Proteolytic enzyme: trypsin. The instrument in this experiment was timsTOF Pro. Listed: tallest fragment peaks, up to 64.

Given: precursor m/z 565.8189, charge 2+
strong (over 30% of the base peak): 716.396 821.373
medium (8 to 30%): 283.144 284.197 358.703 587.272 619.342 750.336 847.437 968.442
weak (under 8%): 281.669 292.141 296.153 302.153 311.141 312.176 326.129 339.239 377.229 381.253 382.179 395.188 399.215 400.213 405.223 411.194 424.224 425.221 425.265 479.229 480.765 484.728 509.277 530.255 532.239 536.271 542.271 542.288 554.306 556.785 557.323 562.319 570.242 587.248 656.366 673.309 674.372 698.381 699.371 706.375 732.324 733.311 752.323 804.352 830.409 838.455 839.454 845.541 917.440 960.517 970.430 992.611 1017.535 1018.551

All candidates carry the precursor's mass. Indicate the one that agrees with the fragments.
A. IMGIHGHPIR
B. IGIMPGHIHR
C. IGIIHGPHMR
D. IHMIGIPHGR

B. Number of matched b and y ions: 5 for A, 14 for B, 7 for C and 2 for D.

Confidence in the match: 99%
Ion assignments: 312.176 is y2, 425.265 is y3, 562.319 is y4, 619.342 is y5, 716.396 is y6, 358.703 is y6^2, 847.437 is y7, 424.224 is y7^2, 960.517 is y8, 480.765 is y8^2, 1017.535 is y9, 509.277 is y9^2, 284.197 is b3, 706.375 is b7, 699.371 is y6-NH3, 830.409 is y7-NH3, 292.141 is PGH internal, 302.153 is GIM internal, 405.223 is PGHI internal, 542.288 is PGHIH internal